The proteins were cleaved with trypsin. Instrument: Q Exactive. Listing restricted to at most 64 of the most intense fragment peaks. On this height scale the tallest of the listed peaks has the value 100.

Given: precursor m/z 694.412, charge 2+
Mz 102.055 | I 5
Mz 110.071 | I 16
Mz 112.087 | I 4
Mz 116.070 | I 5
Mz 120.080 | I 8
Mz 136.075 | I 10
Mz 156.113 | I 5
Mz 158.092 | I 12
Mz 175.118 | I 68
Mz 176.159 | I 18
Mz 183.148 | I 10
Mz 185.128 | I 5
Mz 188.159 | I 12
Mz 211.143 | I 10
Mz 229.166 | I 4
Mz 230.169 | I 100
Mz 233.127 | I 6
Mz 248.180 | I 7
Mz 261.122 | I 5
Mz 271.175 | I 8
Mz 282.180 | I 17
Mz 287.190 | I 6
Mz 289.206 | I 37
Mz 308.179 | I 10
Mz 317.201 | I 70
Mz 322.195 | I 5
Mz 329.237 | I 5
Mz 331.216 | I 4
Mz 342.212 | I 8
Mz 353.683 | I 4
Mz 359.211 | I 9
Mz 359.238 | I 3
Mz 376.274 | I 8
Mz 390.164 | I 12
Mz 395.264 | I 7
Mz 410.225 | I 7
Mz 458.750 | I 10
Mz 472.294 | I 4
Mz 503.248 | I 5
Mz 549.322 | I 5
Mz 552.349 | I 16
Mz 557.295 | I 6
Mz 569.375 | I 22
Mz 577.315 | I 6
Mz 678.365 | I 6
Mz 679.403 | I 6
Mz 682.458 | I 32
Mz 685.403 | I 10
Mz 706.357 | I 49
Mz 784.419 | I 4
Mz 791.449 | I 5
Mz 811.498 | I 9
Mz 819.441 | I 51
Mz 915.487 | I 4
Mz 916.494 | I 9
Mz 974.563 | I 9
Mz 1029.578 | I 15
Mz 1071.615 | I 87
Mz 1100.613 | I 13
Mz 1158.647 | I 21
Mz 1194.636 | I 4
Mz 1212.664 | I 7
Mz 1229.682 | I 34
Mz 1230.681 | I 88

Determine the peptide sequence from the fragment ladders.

Charge 2+ and m/z 694.412 put the neutral mass of the precursor at 1386.809 Da.

y ions: C-terminus first, starting mass water plus a proton (19.018):
y1 175.118: +156.100 = R
y3 359.238: +184.120 = a mass that would fit A + L/I
y5 569.375: +210.137 = a mass that would fit L/I + P
y6 682.458: +113.083 = L/I
y7 811.498: +129.040 = E
y8 974.563: +163.065 = Y
y9 1071.615: +97.052 = P
From the final y ion to the full peptide (MH+): 316.20 = S with the terminal +229.16

Series: b; read from: N-terminus; start: a proton (1.007):
b1 317.201: +316.194 = S with the terminal +229.16
b3 577.315: +260.114 = a mass that would fit L/I + M(+15.99), or P + Y
b4 706.357: +129.042 = E
b5 819.441: +113.084 = L/I
b6 916.494: +97.053 = P
b7 1029.578: +113.084 = L/I
b8 1100.613: +71.035 = A
Delta mass, final b ion to full peptide (MH+ minus water): 269.19 = a mass that would fit L/I + R

Between the cleavages of b 1100.613 and y 175.118, by the precursor mass: 113.09 = L/I

The peptide that matches is (+229.16)-SPYELPLAIR, with a calculated mass of 1386.807 Da. The steps do not tell L from I, so the letters chosen there are not shown by the ladders.

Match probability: 99%
Peak annotations:
m/z 175.118: y1
m/z 359.238: y3
m/z 569.375: y5
m/z 682.458: y6
m/z 811.498: y7
m/z 974.563: y8
m/z 1071.615: y9
m/z 317.201: b1
m/z 577.315: b3
m/z 706.357: b4
m/z 819.441: b5
m/z 916.494: b6
m/z 1029.578: b7
m/z 1100.613: b8
m/z 158.092: y1-NH3
m/z 271.175: y2-NH3
m/z 342.212: y3-NH3
m/z 552.349: y5-NH3
m/z 289.206: a1
m/z 549.322: a3
m/z 678.365: a4
m/z 791.449: a5
m/z 685.403: precursor-H2O^2+
m/z 183.148: internal LP-CO
m/z 185.128: internal LA
m/z 211.143: internal LP
m/z 233.127: internal PY-CO
m/z 261.122: internal PY
m/z 282.180: internal PLA
m/z 390.164: internal PYE
m/z 395.264: internal LPLA
m/z 503.248: internal PYEL
m/z 102.055: immonium E
m/z 112.087: immonium R-NH3
m/z 136.075: immonium Y
m/z 230.169: whole tag